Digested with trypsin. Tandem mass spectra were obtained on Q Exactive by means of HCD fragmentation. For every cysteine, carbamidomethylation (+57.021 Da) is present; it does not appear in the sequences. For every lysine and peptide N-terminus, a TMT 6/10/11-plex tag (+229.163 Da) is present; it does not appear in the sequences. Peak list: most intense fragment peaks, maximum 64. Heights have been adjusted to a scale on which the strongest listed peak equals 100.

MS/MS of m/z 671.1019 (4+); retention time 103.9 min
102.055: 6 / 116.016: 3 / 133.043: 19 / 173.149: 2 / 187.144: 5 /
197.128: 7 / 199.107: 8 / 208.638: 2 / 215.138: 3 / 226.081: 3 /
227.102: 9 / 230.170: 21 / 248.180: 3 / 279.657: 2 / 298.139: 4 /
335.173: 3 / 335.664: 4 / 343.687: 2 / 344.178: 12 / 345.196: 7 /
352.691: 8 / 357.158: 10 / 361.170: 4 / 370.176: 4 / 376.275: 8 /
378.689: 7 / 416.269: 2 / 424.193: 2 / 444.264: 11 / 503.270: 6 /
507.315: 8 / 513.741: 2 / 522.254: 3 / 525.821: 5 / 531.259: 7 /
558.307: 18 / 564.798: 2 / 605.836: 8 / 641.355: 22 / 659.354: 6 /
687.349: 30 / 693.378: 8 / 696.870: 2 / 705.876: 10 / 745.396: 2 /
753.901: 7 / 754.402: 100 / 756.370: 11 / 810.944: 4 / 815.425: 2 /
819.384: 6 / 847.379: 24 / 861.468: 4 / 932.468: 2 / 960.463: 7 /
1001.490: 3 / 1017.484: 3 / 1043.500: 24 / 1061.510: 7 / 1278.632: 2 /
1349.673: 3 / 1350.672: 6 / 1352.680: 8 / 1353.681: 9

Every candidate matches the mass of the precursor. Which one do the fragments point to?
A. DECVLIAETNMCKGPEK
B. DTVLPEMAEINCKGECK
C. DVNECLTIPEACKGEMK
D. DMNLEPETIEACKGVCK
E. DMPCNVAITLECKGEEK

C: DVNECLTIPEACKGEMK. b and y ions with a match: 2 for A, 3 for B, 18 for C, 2 for D and 4 for E.

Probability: 99%
Peaks accounted for:
  102.055 E immonium
  133.043 C(cam) immonium
  187.144 internal LT-CO
  197.128 internal LT-H2O
  199.107 internal PE-CO
  215.138 internal LT
  227.102 internal PE
  230.170 whole tag
  298.139 internal PEA
  345.196 b1+
  376.275 y1+
  416.269 a2+
  444.264 b2+
  503.270 y9+++
  507.315 y2+
  525.821 y5++
  558.307 b3+
  605.836 y6++
  641.355 y7++
  659.354 a4+
  687.349 b4+
  693.378 y4+
  696.870 y8-H2O++
  705.876 y8++
  745.396 y9-H2O++
  754.402 y9++
  810.944 y10++
  815.425 internal PEACK
  819.384 a5+
  847.379 b5+
  861.468 y11++
  932.468 a6+
  960.463 b6+
  1043.500 b7-H2O+
  1061.510 b7+